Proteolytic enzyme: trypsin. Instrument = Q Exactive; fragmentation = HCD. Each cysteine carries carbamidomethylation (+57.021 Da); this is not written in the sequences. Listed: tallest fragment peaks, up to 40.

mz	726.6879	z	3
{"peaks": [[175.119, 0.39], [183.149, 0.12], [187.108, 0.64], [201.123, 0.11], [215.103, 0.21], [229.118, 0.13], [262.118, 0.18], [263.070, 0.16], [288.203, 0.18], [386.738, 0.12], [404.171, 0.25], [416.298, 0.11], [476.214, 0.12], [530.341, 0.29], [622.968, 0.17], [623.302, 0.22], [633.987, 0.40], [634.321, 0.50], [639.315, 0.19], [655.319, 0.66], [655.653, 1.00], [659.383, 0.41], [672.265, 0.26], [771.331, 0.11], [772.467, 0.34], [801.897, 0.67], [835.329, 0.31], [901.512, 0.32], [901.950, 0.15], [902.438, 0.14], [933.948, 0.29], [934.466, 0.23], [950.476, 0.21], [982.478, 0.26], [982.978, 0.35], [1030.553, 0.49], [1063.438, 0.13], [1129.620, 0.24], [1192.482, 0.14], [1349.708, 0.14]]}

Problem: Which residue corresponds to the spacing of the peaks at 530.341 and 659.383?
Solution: The spacing comes out at 129.042. That corresponds to glutamate (E), residue mass 129.043.

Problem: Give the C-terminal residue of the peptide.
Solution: Arginine, i.e. R.

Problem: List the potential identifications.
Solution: DVPPDSAM[Oxidation]GYVEELENKIR
Match probability: 99%
Other possibilities: none

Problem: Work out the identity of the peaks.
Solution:
| m/z | ion |
|---|---|
| 655.653 | y17+++ iso1 |
| 655.319 | y17+++ |
| 187.108 | a2+ |
| 1030.553 | y8+ |
| 659.383 | y5+ |
| 175.119 | y1+ |
| 982.978 | y17++ iso1 |
| 772.467 | y6+ |
| 901.512 | y7+ |
| 530.341 | y4+ |
| 933.948 | y16++ |
| 982.478 | y17++ |
| 1129.620 | y9+ |
| 623.302 | y16+++ iso1 |
| 950.476 | y17-CH4SO++ |
| 215.103 | b2+ |
| 288.203 | y2+ |
| 622.968 | y16+++ |
| 901.950 | y16-CH4SO++ |
| 1349.708 | y11+ |
| 386.738 | y6++ |
| 416.298 | y3+ |